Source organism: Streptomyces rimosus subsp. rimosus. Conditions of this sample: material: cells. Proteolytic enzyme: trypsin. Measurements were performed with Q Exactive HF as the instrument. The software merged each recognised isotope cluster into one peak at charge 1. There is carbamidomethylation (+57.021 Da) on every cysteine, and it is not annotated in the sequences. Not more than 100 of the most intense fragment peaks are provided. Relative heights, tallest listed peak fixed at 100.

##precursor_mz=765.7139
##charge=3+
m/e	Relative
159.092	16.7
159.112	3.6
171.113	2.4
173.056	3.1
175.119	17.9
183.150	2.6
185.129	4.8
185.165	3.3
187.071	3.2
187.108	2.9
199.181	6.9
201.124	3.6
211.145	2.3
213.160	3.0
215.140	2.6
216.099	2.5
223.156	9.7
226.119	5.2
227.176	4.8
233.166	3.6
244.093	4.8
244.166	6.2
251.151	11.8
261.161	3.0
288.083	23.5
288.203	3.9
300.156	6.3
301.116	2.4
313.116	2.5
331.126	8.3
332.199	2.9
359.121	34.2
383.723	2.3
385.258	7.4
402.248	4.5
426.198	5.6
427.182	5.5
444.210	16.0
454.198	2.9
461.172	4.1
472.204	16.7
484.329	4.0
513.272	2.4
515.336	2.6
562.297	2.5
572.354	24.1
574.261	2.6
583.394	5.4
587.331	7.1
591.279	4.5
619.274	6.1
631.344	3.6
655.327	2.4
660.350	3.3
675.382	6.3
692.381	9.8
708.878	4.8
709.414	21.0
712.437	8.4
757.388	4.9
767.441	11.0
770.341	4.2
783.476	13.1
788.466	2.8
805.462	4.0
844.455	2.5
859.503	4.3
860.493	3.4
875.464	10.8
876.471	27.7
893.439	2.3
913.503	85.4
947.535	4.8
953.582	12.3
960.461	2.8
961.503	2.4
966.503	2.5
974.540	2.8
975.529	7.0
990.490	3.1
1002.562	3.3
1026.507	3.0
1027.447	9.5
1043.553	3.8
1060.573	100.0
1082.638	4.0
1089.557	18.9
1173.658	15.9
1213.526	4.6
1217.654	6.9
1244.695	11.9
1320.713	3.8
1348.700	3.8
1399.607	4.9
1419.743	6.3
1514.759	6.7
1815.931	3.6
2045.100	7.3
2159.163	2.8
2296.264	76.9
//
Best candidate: NRPDATDEQWEGLAEVVPLR (strong)
Modifications: none | Calculated monoisotopic mass: 2294.1291 Da | Matched intensity: 13% | Bond coverage: 13 of 19 | Protein: Cell division protein SepF (sepF1, A0ABY3YWB0) | Protein's organism: Streptomyces rimosus | Order taken from the database: N1-T6, E8-Q9
What each peak is: 175.119 -> y1+, 288.203 -> y2+, 385.258 -> y3+, 484.329 -> y4+, 583.394 -> y5+, 712.437 -> y6+, 783.476 -> y7+, 953.582 -> y9+, 1082.638 -> y10+, 655.327 -> b6+, 770.341 -> b7+, 1027.447 -> b9+, 1213.526 -> b10+, 1399.607 -> b12+, 383.723 -> y7-NH3++, 159.092 -> imm. W